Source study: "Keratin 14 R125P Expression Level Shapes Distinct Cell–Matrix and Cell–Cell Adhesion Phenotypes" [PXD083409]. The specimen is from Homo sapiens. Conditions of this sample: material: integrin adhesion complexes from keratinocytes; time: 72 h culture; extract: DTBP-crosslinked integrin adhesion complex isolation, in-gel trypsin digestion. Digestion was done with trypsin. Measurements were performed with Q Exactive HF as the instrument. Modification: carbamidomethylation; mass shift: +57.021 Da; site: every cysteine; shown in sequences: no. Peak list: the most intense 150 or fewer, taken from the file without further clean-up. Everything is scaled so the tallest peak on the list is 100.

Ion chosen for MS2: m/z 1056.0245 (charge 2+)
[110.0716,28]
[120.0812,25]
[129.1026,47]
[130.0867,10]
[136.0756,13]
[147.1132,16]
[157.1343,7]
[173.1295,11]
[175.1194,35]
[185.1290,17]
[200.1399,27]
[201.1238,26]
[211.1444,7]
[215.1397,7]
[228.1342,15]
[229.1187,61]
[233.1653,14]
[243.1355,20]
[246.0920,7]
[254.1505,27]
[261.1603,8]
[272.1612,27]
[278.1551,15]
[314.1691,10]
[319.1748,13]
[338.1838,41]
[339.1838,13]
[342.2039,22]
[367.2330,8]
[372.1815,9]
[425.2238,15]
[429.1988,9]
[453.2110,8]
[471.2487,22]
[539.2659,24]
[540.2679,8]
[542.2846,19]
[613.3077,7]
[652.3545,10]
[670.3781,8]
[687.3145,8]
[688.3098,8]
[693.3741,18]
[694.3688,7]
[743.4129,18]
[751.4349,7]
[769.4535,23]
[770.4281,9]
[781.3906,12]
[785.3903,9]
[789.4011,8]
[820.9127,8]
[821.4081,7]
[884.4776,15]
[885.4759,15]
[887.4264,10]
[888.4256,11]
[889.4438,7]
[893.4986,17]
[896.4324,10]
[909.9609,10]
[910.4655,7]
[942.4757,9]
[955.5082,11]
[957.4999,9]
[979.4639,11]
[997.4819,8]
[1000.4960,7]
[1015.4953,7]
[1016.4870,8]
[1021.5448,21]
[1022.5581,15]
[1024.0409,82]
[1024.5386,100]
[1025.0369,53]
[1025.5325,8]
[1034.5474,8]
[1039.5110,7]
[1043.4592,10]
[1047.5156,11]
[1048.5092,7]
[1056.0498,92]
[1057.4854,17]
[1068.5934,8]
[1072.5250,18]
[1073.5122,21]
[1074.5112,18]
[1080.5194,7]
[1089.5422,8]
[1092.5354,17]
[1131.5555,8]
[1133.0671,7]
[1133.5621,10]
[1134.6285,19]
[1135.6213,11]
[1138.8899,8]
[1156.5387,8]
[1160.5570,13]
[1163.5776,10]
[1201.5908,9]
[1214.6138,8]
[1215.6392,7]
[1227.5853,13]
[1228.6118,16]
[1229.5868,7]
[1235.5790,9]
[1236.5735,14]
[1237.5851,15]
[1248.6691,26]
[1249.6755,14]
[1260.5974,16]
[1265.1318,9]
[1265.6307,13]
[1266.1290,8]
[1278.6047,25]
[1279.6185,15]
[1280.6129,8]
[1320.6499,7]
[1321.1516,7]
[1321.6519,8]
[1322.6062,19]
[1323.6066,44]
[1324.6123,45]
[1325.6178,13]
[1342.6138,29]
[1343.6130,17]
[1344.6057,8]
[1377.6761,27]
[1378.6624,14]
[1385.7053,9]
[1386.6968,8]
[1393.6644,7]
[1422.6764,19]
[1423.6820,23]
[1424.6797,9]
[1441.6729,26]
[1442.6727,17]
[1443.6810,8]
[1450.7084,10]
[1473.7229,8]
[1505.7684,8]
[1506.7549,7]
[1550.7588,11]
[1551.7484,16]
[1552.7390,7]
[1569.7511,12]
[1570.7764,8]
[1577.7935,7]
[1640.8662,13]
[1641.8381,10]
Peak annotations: 120.0812 -> immonium F, 129.1026 -> y1-H2O, 130.0867 -> y1-NH3, 147.1132 -> y1, 201.1238 -> a2, 229.1187 -> b2, 278.1551 -> y2, 342.2039 -> b3, 372.1815 -> ELE internal, 425.2238 -> y3, 471.2487 -> b4, 539.2659 -> y4, 540.2679 -> y4 M+1, 542.2846 -> b5, 652.3545 -> y5, 670.3781 -> b6, 751.4349 -> b7-H2O, 769.4535 -> b7, 781.3906 -> y6, 785.3903 -> y13(2+), 820.9127 -> y14(2+), 821.4081 -> y14(2+) M+1, 884.4776 -> b8, 885.4759 -> b8 M+1, 896.4324 -> y7, 955.5082 -> b9, 979.4639 -> y8-CH4SO, 997.4819 -> y17-H2O(2+), 1043.4592 -> y8, 1047.5156 -> precursor-NH3(2+), 1068.5934 -> b10, 1156.5387 -> y9, 1163.5776 -> y10-CH4SO, 1215.6392 -> b11, 1227.5853 -> y10, 1278.6047 -> y11-CH4SO, 1279.6185 -> y11-CH4SO M+1, 1280.6129 -> y11-CH4SO M+2, 1324.6123 -> y11-H2O, 1325.6178 -> y11-H2O M+1, 1342.6138 -> y11, 1343.6130 -> y11 M+1, 1344.6057 -> y11 M+2, 1377.6761 -> y12-CH4SO, 1423.6820 -> y12-H2O, 1424.6797 -> y12-H2O M+1, 1441.6729 -> y12, 1442.6727 -> y12 M+1, 1443.6810 -> y12 M+2, 1505.7684 -> y13-CH4SO, 1551.7484 -> y13-H2O, 1552.7390 -> y13-H2O M+1, 1569.7511 -> y13
Putative IDs:
1. VELEAKVDALM(ox)DEINFMK 0.99
Modifications: oxidation on M11 | Calculated monoisotopic mass: 2110.0326 Da | Mass error: +0.9 ppm | Backbone bonds with an ion: 16 of 17 | Protein: Keratin, type II cytoskeletal 5 (KRT5, P13647) | Species: Homo sapiens | Observed mass: 2110.034 Da | Residues whose order the peaks leave open: V1-E2